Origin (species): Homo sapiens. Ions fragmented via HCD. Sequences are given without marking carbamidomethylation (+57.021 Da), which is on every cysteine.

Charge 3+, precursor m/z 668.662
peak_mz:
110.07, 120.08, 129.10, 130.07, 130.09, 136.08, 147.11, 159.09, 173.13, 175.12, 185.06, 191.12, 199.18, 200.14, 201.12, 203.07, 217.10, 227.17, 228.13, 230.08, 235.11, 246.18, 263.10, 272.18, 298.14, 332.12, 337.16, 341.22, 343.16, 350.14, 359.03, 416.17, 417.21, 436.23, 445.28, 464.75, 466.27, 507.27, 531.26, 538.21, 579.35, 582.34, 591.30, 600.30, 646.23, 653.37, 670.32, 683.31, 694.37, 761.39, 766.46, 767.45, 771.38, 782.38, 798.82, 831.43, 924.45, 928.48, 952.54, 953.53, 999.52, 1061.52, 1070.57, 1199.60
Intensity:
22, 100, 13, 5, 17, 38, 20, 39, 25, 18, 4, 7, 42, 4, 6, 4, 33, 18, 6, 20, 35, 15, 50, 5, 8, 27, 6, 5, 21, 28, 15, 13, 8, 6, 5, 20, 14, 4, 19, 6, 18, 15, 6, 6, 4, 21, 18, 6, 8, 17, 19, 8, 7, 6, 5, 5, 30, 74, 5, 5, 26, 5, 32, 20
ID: FDSIDNLEAAPHDIGYVK (prob. 99%)
Modifications: none | Monoisotopic mass: 2002.9636 Da | Explained intensity: 62% | Source protein: N-acetyl-D-glucosamine kinase (NAGK, Q9UJ70) | Stretches of unproven order: F1-D2, D5-L7, G15-Y16
Fragment assignments: 147.11 (y1) | 246.18 (y2) | 466.27 (y4) | 579.35 (y5) | 694.37 (y6) | 831.43 (y7) | 928.48 (y8) | 464.75 (y8^2) | 999.52 (y9) | 1070.57 (y10) | 1199.60 (y11) | 600.30 (y11^2) | 771.38 (y14^2) | 263.10 (b2) | 350.14 (b3) | 129.10 (y1-H2O) | 130.09 (y1-NH3) | 591.30 (y11-H2O^2) | 332.12 (b3-H2O) | 235.11 (a2) | 173.13 (int(SI-CO)) | 185.06 (int(DS-H2O)) | 200.14 (int(NL-CO)) | 201.12 (int(SI)) | 203.07 (int(DS)) | 228.13 (int(NL)) | 230.08 (int(DN)) | 343.16 (int(IDN)) | 683.31 (int(PHDIGY)) | 110.07 (immonium H) | 120.08 (immonium F) | 136.08 (immonium Y)